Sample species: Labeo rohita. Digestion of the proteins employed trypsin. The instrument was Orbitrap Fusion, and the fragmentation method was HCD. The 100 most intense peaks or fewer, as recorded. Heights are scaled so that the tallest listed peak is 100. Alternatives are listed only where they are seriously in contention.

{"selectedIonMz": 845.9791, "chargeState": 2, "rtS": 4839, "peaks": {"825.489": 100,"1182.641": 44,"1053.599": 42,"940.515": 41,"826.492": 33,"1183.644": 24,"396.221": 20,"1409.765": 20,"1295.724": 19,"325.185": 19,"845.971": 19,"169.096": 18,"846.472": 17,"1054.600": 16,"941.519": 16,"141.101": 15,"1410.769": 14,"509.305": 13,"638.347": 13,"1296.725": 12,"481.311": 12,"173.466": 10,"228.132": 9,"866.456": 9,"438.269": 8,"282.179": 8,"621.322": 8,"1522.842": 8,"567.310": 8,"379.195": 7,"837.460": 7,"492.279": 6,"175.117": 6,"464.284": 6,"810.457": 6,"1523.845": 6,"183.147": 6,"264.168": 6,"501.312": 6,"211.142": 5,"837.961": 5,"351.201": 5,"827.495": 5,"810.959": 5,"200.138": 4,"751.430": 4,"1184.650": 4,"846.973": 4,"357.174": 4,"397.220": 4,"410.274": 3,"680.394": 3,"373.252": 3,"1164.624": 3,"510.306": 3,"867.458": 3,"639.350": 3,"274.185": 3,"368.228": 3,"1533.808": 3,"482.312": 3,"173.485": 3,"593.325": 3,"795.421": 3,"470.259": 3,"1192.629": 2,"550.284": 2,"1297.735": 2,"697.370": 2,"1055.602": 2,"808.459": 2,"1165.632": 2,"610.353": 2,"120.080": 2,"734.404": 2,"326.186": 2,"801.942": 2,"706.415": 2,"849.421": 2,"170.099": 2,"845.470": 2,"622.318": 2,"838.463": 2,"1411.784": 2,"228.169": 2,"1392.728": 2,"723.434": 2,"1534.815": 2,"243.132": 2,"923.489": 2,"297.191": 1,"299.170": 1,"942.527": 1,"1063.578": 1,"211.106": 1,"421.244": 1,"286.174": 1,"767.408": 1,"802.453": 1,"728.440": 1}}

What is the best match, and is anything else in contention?
APLNLEIDPNIQVVR
Confidence: confident, 99%

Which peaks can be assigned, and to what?
a2+ (141.10), b2+ (169.10), b2+ M+1 (170.10), y1+ (175.12), PL-CO internal (183.15), LN-CO internal (200.14), PL internal (211.14), LN internal (228.13), LE internal (243.13), b3-H2O+ (264.17), y2+ (274.19), b3+ (282.18), PLN internal (325.19), PLN internal M+1 (326.19), NLE internal (357.17), a4+ (368.23), y3+ (373.25), b4-NH3+ (379.20), b4+ (396.22), PLNL internal (438.27), LNLE internal (470.26), a5+ (481.31), a5+ M+1 (482.31), b5-NH3+ (492.28), y4+ (501.31), b5+ (509.31), b5+ M+1 (510.31), PLNLE internal (567.31), a6+ (610.35), b6-NH3+ (621.32), b6+ (638.35), b6+ M+1 (639.35), PLNLEI internal (680.39), a7+ (723.43), y6+ (728.44), b7-NH3+ (734.40), b7+ (751.43), y14-NH3++ (801.94), y7-NH3+ (808.46), y14++ (810.46), y14++ M+1 (810.96), y7+ (825.49), y7+ M+1 (826.49), y7+ M+2 (827.50), precursor-NH3++ (837.46), precursor-NH3++ M+1 (837.96), a8+ (838.46), precursor++ (845.97), precursor++ M+1 (846.47), precursor++ M+2 (846.97), b8+ (866.46), b8+ M+1 (867.46), y8-NH3+ (923.49), y8+ (940.52), y8+ M+1 (941.52), y8+ M+2 (942.53), y9+ (1053.60), y9+ M+1 (1054.60), y9+ M+2 (1055.60), y10-H2O+ (1164.62), y10-H2O+ M+1 (1165.63), y10+ (1182.64), y10+ M+1 (1183.64), y10+ M+2 (1184.65), y11+ (1295.72), y11+ M+1 (1296.73), y11+ M+2 (1297.74), y12-NH3+ (1392.73), y12+ (1409.77), y12+ M+1 (1410.77), y12+ M+2 (1411.78), y13+ (1522.84), y13+ M+1 (1523.85)